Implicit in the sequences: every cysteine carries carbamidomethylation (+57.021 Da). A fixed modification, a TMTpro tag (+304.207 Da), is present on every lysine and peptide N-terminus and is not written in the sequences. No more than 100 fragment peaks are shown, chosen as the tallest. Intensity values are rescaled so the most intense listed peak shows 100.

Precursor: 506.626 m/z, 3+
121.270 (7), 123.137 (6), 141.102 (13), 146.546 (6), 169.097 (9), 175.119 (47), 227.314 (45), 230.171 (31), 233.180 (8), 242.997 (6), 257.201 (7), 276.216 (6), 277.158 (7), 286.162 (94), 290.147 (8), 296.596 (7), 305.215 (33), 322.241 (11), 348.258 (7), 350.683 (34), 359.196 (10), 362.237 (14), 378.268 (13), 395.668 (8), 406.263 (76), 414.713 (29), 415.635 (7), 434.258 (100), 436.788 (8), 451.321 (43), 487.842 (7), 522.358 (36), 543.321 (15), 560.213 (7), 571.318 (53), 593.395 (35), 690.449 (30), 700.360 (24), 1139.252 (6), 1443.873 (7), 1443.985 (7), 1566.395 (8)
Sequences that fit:
1) EHEQPAAK [0.99]
Modified residues: only the fixed ones | Elemental formula: C54[13C]14H110N14[15N]4O20 | Theoretical neutral mass: 1516.8495 Da | Matched intensity: 68% | Backbone bonds with an ion: 7 of 7
Explained peaks: int(PA-CO) (141.102); int(PA) (169.097); b2-H2O++ (277.158); b2++ (286.162); tag ion (305.215); b3++ (350.683); a1 (406.263); b4++ (414.713); b1 (434.258); y1 (451.321); y2 (522.358); a2 (543.321); b2 (571.318); y3 (593.395); y4 (690.449); b3 (700.360)

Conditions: Organism: Rattus norvegicus. Sample details: material: whole brain. The enzyme used for digestion was trypsin. Spectra were recorded on Orbitrap Fusion using HCD fragmentation.